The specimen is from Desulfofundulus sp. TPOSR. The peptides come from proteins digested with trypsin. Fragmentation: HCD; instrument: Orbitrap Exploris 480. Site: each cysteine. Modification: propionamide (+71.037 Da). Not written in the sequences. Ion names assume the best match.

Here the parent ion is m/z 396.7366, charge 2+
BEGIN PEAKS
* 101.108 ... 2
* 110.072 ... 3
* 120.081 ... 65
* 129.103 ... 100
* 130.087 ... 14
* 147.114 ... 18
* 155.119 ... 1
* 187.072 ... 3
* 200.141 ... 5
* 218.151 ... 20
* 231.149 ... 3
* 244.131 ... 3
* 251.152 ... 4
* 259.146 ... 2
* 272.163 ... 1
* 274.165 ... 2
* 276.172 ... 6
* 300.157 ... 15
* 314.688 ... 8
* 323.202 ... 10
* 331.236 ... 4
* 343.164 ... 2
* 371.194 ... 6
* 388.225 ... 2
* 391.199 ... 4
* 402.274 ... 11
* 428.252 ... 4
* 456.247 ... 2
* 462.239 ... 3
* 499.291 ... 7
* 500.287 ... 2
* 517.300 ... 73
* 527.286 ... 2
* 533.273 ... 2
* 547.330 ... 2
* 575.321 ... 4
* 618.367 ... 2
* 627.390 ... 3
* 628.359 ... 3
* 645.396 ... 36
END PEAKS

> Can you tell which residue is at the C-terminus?
Lysine [K].

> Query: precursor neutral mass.
791.459 Da [(m/z − 1.00728) × 2].

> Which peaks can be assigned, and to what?
147.114 y1+ +K, 218.151 y2+ +A, 331.236 y3+ +L, 402.274 y4+ +A, 517.300 y5+ +D, 645.396 y6+ +K, 323.202 y6++, 276.172 b2+ +FK, 391.199 b3+ +D, 462.239 b4+ +A, 575.321 b5+ +L, 129.103 y1-H2O+, 130.087 y1-NH3+, 200.141 y2-H2O+, 499.291 y5-H2O+, 627.390 y6-H2O+, 314.688 y6-NH3++, 259.146 b2-NH3+, 547.330 a5+, 388.225 parent-NH3++, 187.072 DA internal, 244.131 KD internal, 300.157 DAL internal, 371.194 DALA internal, 428.252 KDAL internal, 101.108 imm. K, 120.081 imm. F

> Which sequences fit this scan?
FKDALAK (99%)

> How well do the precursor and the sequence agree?
Calc. m/z 396.7343, error +5.7 ppm.

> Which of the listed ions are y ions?
y1, y2, y3, y4, y5 and y6.

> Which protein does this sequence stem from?
ABC transporter substrate-binding protein (GFC01_05365, A0A6N7IQ56, Desulfofundulus thermobenzoicus), residues 350 to 356 (not unique: other genes encoding it, 1).

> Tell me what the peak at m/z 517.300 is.
Assignment for m/z 517.300: y5+, i.e. the last 5 residues (DALAK), charge 1+.